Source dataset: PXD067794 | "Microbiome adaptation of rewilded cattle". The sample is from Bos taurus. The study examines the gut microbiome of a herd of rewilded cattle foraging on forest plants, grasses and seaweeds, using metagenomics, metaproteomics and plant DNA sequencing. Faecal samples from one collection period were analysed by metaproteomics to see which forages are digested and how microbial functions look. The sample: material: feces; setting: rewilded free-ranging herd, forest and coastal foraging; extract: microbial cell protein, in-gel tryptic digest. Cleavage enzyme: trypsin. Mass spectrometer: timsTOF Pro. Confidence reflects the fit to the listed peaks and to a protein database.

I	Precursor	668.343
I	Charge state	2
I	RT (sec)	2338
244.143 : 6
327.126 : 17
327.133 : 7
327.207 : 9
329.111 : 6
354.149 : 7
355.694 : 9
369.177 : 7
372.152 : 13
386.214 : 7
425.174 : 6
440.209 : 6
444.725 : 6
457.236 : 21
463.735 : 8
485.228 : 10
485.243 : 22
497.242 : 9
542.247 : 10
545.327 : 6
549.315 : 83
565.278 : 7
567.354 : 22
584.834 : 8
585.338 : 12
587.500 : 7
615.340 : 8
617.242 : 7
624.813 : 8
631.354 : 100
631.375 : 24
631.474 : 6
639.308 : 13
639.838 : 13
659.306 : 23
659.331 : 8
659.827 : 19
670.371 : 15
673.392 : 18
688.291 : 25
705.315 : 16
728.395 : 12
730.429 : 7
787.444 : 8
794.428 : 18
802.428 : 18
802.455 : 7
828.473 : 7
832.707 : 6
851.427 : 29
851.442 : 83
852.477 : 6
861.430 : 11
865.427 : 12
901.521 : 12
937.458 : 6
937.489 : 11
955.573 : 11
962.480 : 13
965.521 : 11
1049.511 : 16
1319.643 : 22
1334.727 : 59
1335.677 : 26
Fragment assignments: 631.354 is y5 | 851.442 is y7 | 688.291 is b7-NH3 | 567.354 is y5-CH4SO | 457.236 is a5 | 659.827 is p-NH3++ | 794.428 is y6 | 705.315 is b7 | 372.152 is b4 | 542.247 is b6 | 485.228 is b5 | 659.331 is p-H2O++ | 787.444 is y7-CH4SO
Likeliest peptide: AADNIGYPVM[+15.9949]IR
Reliability: good
Modifications: oxidation on M10
Monoisotopic mass: 1334.6653 Da
Protein match: Carbamoyl-phosphate synthase [ammonia], mitochondrial (CPS1, A0AAA9S1Z9)
Protein positions: 593-604
Taxon: Bos taurus
Observed mass: 1334.671 Da